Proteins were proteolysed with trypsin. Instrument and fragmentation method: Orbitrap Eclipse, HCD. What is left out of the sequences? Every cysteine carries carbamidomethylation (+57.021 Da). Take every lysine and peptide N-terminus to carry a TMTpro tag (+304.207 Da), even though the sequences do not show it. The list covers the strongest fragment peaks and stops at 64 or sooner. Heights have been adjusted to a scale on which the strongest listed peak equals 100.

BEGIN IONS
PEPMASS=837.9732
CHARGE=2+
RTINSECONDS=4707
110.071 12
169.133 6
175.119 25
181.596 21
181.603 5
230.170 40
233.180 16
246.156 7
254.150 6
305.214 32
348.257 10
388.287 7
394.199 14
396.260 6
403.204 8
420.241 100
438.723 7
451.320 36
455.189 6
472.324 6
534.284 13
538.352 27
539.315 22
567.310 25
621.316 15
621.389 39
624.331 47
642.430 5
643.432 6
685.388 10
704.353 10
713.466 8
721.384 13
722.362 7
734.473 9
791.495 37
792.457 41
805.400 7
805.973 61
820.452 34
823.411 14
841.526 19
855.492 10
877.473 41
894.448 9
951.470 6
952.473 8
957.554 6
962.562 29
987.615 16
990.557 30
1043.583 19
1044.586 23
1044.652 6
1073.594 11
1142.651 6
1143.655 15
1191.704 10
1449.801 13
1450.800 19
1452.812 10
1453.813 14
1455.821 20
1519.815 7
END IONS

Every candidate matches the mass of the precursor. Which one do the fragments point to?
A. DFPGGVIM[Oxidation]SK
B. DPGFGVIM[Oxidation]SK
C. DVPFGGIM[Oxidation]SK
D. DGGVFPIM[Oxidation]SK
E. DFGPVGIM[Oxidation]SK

Answer: E

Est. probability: 99%
Fragment annotation:
254.150	internal-GPV
305.214	cleaved tag
420.241	b1+
451.320	y1+
538.352	y2+
539.315	a2+
567.310	b2+
621.389	y3-CH4SO+
624.331	b3+
685.388	y3+
721.384	b4+
734.473	y4-CH4SO+
791.495	y5-CH4SO+
792.457	a5+
805.973	prec-CH4SO++
820.452	b5+
855.492	y5+
877.473	b6+
962.562	a7+
987.615	y7-CH4SO+
990.557	b7+
1073.594	b8-CH4SO+
1191.704	y9-CH4SO+